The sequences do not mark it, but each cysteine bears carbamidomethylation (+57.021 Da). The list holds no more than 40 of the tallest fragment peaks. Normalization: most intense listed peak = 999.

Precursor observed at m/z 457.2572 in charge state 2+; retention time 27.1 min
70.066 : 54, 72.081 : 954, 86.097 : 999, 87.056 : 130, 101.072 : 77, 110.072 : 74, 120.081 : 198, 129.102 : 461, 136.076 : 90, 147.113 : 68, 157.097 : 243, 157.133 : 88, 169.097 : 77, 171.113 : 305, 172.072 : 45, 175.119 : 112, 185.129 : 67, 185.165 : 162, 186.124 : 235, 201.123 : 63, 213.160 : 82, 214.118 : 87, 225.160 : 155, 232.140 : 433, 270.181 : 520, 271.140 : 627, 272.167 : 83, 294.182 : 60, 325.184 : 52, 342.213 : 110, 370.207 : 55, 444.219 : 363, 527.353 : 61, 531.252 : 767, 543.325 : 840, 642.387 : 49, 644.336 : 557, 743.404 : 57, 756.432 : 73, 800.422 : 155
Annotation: 175.119: y1 +R; 232.140: y2 +G; 444.219: y4 +PD; 531.252: y5 +S; 644.336: y6 +L; 743.404: y7 +V; 800.422: y8 +G; 171.113: b2 +LG; 270.181: b3 +V; 129.102: internal-GV-CO; 157.097: internal-GV; 185.165: internal-VL-CO; 201.123: internal-LS; 213.160: internal-VL; 70.066: immonium P; 72.081: immonium V; 86.097: immonium L/I
Best match: LGVLSPDGR
Posterior probability: 0.99
Modified residues: none; Formula: C39H68N12O13; Calculated monoisotopic mass: 912.5029 Da; Backbone bonds with an ion: 7 of 8; Protein match: Uncharacterized protein (PSYICH_LOCUS4384, A0A9P0CR35); Residues: 224-232; Protein's organism: Psylliodes chrysocephalus; Measured neutral mass: 912.500 Da; Order not fixed by the main ion series: P6-D7

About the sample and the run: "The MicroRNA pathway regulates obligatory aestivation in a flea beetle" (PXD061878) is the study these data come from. Taxon: Psylliodes chrysocephalus. Sample details: material: whole body, adult females (pool of 4). The protease used was trypsin. Mass spectrometer: Q Exactive. Fragmentation method: HCD.